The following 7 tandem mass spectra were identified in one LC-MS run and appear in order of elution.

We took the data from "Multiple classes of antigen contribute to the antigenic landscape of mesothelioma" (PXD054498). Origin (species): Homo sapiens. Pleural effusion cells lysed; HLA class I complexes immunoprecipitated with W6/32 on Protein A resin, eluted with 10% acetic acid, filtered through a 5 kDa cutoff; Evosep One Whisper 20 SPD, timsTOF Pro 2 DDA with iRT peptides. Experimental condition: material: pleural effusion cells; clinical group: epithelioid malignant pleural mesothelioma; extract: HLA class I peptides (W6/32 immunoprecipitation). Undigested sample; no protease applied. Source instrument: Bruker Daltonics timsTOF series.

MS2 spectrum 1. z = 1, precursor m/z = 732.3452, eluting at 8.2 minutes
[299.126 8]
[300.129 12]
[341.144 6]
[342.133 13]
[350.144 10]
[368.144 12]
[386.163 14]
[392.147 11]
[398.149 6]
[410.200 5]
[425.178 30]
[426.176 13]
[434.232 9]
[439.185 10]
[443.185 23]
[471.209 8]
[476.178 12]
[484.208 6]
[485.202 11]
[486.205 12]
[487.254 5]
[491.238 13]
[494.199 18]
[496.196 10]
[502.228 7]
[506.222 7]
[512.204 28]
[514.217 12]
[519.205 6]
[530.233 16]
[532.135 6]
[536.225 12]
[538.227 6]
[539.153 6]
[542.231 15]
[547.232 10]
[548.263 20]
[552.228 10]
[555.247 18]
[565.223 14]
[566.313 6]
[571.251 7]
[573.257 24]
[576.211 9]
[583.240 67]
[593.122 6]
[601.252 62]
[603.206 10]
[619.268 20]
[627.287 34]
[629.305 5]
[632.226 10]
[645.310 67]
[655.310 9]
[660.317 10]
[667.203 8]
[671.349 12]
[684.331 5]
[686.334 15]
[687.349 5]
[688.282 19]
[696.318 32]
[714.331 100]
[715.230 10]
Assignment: SPGGSGSAL
Posterior probability: 98%
Also possible: n/a
PTMs: none | Theoretical neutral mass: 731.3450 Da | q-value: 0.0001
Fragment annotation: {"299.126": "b(4)", "368.144": "b(5)-18", "386.163": "b(5)", "425.178": "b(6)-18", "426.176": "b(6)-18 isotope", "434.232": "y(5)", "443.185": "b(6)", "491.238": "y(6)", "502.228": "a(7)", "512.204": "b(7)-18", "530.233": "b(7)", "548.263": "y(7)", "573.257": "a(8)", "583.240": "b(8)-18", "601.252": "b(8)", "627.287": "y(8)-18", "645.310": "y(8)", "714.331": "precursor-18"}

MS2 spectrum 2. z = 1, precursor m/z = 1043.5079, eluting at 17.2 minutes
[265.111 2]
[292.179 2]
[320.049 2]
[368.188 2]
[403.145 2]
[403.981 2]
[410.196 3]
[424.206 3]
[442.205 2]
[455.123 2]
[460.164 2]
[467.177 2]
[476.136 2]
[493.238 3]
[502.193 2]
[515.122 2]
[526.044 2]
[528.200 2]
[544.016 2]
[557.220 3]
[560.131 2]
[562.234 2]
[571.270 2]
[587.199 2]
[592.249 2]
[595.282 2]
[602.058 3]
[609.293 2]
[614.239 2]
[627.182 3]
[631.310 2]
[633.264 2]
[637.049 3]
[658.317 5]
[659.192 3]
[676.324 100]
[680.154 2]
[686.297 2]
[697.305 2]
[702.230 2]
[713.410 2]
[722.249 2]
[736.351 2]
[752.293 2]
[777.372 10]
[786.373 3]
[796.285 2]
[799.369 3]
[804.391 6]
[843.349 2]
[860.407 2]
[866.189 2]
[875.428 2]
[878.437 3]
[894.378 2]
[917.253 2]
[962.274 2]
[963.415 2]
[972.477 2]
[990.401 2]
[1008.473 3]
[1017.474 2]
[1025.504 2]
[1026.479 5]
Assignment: APAQPPSQTF
Posterior probability: 99%
Also possible: n/a
PTMs: none | Theoretical neutral mass: 1042.5084 Da | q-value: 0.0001
Fragment annotation: {"368.188": "b(4)", "410.196": "int(QPPS)", "562.234": "y(5)-17", "631.310": "b(7)-18", "658.317": "y(6)-18", "676.324": "y(6)", "777.372": "b(8)", "786.373": "y(7)-18", "804.391": "y(7)", "860.407": "b(9)-18", "875.428": "y(8)", "878.437": "b(9)", "972.477": "y(9)", "1025.504": "precursor-18", "1026.479": "precursor-17"}

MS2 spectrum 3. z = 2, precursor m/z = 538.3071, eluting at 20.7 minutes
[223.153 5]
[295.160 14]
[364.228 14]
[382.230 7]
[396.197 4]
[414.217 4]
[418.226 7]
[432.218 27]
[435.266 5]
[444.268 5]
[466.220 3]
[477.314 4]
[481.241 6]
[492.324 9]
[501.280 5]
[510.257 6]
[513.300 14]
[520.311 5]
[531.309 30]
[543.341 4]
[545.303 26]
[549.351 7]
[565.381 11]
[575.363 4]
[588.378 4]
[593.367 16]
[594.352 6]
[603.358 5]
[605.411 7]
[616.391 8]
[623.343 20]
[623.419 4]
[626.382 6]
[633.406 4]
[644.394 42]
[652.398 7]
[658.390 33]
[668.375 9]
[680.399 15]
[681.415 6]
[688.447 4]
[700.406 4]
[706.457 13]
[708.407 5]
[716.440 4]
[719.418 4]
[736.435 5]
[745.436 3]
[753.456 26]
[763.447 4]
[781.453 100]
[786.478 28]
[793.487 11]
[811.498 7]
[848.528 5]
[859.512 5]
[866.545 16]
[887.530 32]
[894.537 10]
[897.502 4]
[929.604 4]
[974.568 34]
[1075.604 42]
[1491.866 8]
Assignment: TSTKIIHLY
Posterior probability: 99%
Also possible: n/a
PTMs: none | Theoretical neutral mass: 1074.6073 Da | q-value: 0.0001
Fragment annotation: {"295.160": "y(2)", "364.228": "int(IIH)", "382.230": "b(7)-18^2+", "414.217": "y(3)-18", "418.226": "b(4)", "432.218": "y(3)", "435.266": "y(7)-18^2+", "444.268": "y(7)^2+", "477.314": "int(IIHL)", "492.324": "int(KIIH)", "513.300": "b(5)-18", "531.309": "b(5)", "545.303": "y(4)", "616.391": "a(6)", "626.382": "b(6)-18", "644.394": "b(6)", "658.390": "y(5)", "753.456": "a(7)", "763.447": "b(7)-18", "781.453": "b(7)", "786.478": "y(6)", "866.545": "a(8)", "887.530": "y(7)", "894.537": "b(8)", "974.568": "y(8)", "1075.604": "precursor"}

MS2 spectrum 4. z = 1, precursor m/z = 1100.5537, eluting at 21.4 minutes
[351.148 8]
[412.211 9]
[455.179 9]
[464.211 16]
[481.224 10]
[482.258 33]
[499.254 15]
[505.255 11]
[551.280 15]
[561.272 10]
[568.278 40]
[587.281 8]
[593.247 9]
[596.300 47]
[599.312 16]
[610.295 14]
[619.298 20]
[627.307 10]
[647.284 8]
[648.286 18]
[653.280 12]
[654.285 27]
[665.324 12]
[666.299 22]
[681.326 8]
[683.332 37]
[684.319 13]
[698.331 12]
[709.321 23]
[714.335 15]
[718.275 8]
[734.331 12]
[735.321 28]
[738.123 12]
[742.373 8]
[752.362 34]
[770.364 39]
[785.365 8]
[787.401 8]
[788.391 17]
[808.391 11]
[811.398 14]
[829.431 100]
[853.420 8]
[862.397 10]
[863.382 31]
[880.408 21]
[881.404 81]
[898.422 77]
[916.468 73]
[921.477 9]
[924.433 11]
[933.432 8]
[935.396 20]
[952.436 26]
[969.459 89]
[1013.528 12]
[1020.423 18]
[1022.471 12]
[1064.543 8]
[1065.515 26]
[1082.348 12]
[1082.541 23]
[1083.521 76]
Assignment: SPSPINSSQAL
Posterior probability: 99%
Also possible: n/a
PTMs: none | Theoretical neutral mass: 1099.5510 Da | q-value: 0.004
Fragment annotation: {"412.211": "int(SPIN)", "482.258": "b(5)", "499.254": "int(PINSS)", "505.255": "y(5)", "596.300": "b(6)", "619.298": "y(6)", "627.307": "int(PINSSQ)", "665.324": "b(7)-18", "666.299": "b(7)-17", "683.332": "b(7)", "742.373": "a(8)", "770.364": "b(8)", "829.431": "y(8)", "880.408": "b(9)-18", "898.422": "b(9)", "916.468": "y(9)", "952.436": "b(10)-17", "969.459": "b(10)", "1013.528": "y(10)", "1082.541": "precursor-18", "1083.521": "precursor-17"}

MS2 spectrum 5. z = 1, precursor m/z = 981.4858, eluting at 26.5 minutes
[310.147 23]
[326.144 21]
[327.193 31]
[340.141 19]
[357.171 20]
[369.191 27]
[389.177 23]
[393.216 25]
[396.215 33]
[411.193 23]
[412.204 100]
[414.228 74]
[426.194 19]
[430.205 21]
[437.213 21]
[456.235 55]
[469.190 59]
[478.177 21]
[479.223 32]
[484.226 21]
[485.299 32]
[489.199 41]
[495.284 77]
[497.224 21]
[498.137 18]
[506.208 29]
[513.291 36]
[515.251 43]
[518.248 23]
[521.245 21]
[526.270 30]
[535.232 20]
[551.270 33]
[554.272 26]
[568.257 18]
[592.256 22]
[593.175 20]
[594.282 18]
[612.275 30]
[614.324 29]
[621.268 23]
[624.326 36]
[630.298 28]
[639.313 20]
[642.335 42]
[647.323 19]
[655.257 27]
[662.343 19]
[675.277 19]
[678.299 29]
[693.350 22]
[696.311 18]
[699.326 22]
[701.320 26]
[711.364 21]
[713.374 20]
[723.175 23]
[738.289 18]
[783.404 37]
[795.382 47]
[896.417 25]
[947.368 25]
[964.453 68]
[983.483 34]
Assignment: SVVGAVESAY
Posterior probability: 99%
Also possible: n/a
PTMs: none | Theoretical neutral mass: 980.4815 Da | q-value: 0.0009
Fragment annotation: {"327.193": "int(VVGA)", "340.141": "y(3)", "357.171": "int(GAVE)", "396.215": "b(5)-18", "414.228": "b(5)", "469.190": "y(4)", "485.299": "a(6)", "495.284": "b(6)-18", "513.291": "b(6)", "568.257": "y(5)", "621.268": "y(6)-18", "624.326": "b(7)-18", "642.335": "b(7)", "678.299": "y(7)-18", "696.311": "y(7)", "711.364": "b(8)-18", "795.382": "y(8)", "964.453": "precursor-17"}

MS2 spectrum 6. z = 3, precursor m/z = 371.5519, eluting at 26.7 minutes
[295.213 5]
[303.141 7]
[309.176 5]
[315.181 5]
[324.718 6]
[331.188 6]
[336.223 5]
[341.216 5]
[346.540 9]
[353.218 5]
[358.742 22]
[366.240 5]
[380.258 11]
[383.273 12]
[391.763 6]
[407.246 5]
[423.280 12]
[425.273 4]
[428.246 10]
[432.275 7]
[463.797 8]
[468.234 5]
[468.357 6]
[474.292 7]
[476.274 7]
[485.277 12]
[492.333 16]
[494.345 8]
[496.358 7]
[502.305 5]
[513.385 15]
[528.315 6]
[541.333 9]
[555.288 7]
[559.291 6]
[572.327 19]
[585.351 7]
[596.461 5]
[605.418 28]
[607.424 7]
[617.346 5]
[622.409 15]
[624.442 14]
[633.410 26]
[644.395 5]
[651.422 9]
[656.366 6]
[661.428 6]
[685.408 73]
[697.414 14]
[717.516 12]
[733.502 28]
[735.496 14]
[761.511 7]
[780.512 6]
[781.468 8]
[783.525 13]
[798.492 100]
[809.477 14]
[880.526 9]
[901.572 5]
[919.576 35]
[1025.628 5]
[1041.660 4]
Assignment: GEKLIRLHF
Posterior probability: 99%
Also possible: n/a
PTMs: none | Theoretical neutral mass: 1111.6502 Da | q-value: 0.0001
Fragment annotation: {"303.141": "y(2)", "383.273": "int(LIR)", "407.246": "int(RLH)", "428.246": "b(4)", "463.797": "y(7)^2+", "474.292": "b(8)^2+", "496.358": "int(LIRL)", "528.315": "y(8)^2+", "541.333": "b(5)", "555.288": "y(4)-17", "572.327": "y(4)", "685.408": "y(5)", "697.414": "b(6)", "781.468": "y(6)-17", "798.492": "y(6)"}

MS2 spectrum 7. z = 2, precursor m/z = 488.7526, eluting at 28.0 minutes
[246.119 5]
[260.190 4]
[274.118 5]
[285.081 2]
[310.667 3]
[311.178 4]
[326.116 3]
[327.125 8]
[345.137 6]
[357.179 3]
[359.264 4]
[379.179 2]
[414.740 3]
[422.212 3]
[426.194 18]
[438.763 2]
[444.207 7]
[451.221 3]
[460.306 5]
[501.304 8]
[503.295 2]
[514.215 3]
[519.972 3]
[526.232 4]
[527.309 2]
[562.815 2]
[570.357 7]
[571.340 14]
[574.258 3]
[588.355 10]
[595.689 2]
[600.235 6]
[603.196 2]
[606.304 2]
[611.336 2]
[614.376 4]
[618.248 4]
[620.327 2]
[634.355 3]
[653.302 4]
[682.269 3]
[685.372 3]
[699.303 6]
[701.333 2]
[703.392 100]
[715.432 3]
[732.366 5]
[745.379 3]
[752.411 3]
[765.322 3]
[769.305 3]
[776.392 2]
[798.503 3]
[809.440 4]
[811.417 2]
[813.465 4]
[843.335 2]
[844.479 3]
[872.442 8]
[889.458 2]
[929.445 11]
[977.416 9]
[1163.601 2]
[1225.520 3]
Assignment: SWDQTVKL
Posterior probability: 99%
Also possible: n/a
PTMs: none | Theoretical neutral mass: 975.5025 Da | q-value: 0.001
Fragment annotation: {"246.119": "a(2)", "260.190": "y(2)", "274.118": "b(2)", "327.125": "int(DQT-18)", "345.137": "int(DQT)", "359.264": "y(3)", "444.207": "int(DQTV)", "460.306": "y(4)", "570.357": "y(5)-18", "571.340": "y(5)-17", "588.355": "y(5)", "600.235": "b(5)-18", "618.248": "b(5)", "685.372": "y(6)-18", "699.303": "b(6)-18", "703.392": "y(6)", "872.442": "y(7)-17", "889.458": "y(7)"}